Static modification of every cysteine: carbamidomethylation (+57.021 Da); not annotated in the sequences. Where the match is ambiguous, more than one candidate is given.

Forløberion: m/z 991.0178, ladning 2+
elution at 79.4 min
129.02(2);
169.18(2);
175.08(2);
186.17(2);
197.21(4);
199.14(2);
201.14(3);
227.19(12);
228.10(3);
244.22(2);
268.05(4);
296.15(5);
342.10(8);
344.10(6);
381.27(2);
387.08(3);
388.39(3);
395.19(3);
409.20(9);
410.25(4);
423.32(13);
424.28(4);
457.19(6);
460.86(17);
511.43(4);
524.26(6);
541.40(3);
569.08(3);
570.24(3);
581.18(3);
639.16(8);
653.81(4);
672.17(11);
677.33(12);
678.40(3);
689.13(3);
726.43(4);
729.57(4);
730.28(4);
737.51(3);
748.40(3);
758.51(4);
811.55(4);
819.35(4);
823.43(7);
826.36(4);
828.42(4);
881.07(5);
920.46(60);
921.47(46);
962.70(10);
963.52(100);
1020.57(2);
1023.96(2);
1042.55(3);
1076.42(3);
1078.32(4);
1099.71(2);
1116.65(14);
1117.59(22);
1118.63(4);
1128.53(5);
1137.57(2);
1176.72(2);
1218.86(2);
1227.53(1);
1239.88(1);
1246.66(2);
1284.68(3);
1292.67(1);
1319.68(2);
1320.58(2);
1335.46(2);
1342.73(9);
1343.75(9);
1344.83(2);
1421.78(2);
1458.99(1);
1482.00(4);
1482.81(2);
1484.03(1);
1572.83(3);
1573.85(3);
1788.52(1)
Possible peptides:
* (-17.03)-QALLDDPEPVPPPEAGKPK	99%
Mods: cyclisation to pyroglutamate on the N-terminus
Calculated mass: 1980.0204 Da
Precursor error: +0.3 ppm
Share of listed intensity explained: 33%
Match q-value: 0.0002
Neutral mass: 1980.021 Da
Order not shown by the fragments: Q1-L3, P7-E8, P9-V10, P13-K17, P18-K19
What each peak is: {"y2 +PK": 244.22, "y7": 726.43, "y8 +P": 823.43, "y9 +P": 920.46, "y9^2": 460.86, "y11 +PV": 1116.65, "y13 +PE": 1342.73, "y13^2": 672.17, "y14^2 +D": 729.57, "y15 +D": 1572.83, "b3 +(-17.03)-QAL": 296.15, "b4 +L": 409.20, "b5 +D": 524.26, "b6 +D": 639.16, "y1-H2O": 129.02, "y2-NH3": 227.19, "a4": 381.27, "y13 iso1": 1343.75, "y15 iso1": 1573.85}

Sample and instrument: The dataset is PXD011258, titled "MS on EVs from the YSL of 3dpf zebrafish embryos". Species sampled: Danio rerio. Conditions of this sample: material: extracellular vesicles. The proteins were cleaved with trypsin. The spectra come from LTQ Orbitrap, and fragmentation was by HCD. MS2 resolution: low (0.5 m/z tolerance).